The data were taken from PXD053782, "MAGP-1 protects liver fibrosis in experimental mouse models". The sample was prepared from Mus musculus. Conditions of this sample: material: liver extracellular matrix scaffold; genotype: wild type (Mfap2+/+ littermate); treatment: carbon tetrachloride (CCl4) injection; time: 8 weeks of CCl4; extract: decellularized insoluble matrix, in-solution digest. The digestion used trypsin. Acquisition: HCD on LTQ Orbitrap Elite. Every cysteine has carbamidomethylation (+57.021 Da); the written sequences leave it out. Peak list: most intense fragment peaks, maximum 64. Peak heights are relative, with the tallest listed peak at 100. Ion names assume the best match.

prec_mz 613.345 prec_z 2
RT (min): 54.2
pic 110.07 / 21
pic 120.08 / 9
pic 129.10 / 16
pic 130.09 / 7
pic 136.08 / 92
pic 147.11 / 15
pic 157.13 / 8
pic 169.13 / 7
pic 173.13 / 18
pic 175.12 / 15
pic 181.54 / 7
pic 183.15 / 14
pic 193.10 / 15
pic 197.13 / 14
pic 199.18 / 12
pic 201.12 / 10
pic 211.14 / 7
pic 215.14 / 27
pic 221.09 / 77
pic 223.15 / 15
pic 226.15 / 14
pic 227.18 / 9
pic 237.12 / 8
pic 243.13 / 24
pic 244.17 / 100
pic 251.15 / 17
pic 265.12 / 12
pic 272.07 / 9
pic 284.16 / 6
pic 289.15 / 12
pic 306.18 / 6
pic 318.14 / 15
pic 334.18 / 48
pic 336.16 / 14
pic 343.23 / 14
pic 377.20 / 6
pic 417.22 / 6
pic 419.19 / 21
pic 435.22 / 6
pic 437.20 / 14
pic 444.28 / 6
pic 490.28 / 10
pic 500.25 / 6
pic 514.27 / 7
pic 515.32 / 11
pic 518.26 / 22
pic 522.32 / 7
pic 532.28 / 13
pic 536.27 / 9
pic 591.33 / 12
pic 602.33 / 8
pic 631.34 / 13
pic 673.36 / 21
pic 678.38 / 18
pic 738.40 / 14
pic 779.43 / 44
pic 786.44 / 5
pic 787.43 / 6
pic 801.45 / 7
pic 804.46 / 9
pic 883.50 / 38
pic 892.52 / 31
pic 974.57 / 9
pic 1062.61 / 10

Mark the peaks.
{"y1-H2O": 129.10, "y1-NH3": 130.09, "immonium Y": 136.08, "y1": 147.11, "int(VP-CO)": 169.13, "int(TV-CO)": 173.13, "a2": 193.10, "int(VP)": 197.13, "int(LL-CO)": 199.18, "int(TV)": 201.12, "int(LT)": 215.14, "b2": 221.09, "y2-H2O": 226.15, "int(LL)": 227.18, "int(TY-CO)": 237.12, "y2": 244.17, "int(TY)": 265.12, "a3": 306.18, "int(TYA-H2O)": 318.14, "b3": 334.18, "int(TYA)": 336.16, "y3": 343.23, "int(YATV)": 435.22, "int(TYAT)": 437.20, "y4": 444.28, "y5": 515.32, "y6": 678.38, "y7": 779.43, "y8": 892.52, "y10": 1062.61}

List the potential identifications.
{"YGLLTYATVPK": 0.99}

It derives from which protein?
Complement factor B (Cfb, P04186), residues 306 to 316; it is shared, with other genes numbering 1.

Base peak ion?
Assignment for m/z 244.17: y2, i.e. the last 2 residues (PK), charge 1+.

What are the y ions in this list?
y1, y2, y3, y4, y5, y6, y7, y8 and y10.